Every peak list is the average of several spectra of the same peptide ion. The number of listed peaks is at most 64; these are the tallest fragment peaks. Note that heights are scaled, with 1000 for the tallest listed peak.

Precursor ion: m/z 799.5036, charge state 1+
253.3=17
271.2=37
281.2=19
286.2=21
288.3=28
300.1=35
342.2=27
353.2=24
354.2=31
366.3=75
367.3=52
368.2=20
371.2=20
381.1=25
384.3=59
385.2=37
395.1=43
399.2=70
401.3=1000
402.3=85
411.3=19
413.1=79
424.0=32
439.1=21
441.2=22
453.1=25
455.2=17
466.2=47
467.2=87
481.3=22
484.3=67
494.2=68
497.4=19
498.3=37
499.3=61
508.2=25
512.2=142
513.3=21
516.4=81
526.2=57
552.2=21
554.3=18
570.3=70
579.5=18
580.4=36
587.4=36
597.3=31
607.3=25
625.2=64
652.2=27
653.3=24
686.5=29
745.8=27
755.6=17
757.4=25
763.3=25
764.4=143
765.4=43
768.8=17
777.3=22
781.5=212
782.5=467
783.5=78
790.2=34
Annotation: {"y3 +LIR": 401.3, "y4 +D": 516.4, "b5": 512.2, "parent-H2O": 781.5, "parent-NH3": 782.5, "y3 M+1": 402.3, "b5 M+1": 513.3}
Sequences that fit:
#1 LVADLIR (near certain)
Intensity explained: 48%
Protein: Large ribosomal subunit protein uL22 (rplV, P61175)
Protein positions: 19-25
Taxon: Escherichia coli

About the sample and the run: The analysed material came from Escherichia coli. Tandem mass spectra were obtained by CID. Fragment tolerance: 0.5 m/z.